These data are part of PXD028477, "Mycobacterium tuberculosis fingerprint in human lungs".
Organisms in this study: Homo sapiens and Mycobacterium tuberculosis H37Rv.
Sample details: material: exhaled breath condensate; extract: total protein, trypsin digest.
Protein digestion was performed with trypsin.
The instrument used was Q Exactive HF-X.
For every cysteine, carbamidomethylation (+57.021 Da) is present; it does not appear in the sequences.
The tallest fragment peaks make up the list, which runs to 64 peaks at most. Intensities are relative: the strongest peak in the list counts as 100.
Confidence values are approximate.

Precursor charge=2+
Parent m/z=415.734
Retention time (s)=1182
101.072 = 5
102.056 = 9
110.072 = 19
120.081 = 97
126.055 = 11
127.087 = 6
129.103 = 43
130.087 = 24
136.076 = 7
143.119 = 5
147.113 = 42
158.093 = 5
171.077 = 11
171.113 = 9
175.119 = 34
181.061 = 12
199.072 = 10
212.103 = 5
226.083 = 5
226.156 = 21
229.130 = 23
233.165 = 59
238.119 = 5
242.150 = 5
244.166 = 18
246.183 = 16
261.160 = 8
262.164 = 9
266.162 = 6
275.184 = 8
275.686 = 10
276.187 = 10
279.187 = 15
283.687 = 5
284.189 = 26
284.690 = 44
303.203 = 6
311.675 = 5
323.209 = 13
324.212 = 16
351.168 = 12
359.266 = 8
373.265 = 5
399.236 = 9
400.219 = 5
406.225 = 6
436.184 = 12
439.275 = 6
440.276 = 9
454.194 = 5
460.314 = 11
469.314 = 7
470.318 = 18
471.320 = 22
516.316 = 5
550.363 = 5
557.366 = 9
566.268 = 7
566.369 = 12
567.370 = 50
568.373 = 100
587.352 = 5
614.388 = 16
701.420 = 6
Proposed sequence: ESGPTLVK
Probability: 99%
Molecular formula: C36H63N9O13 | Share of listed intensity explained: 21% | Bonds covered: 7 of 7 | Organism: Homo sapiens | Neutral mass: 829.453 Da | Residues whose order the peaks leave open: none
Annotated peaks: 147.113 is y1, 246.183 is y2, 359.266 is y3, 460.314 is y4, 557.366 is y5, 279.187 is y5^2, 614.388 is y6, 701.420 is y7, 129.103 is y1-H2O, 130.087 is y1-NH3, 199.072 is b2-H2O, 454.194 is b5-H2O, 102.056 is a1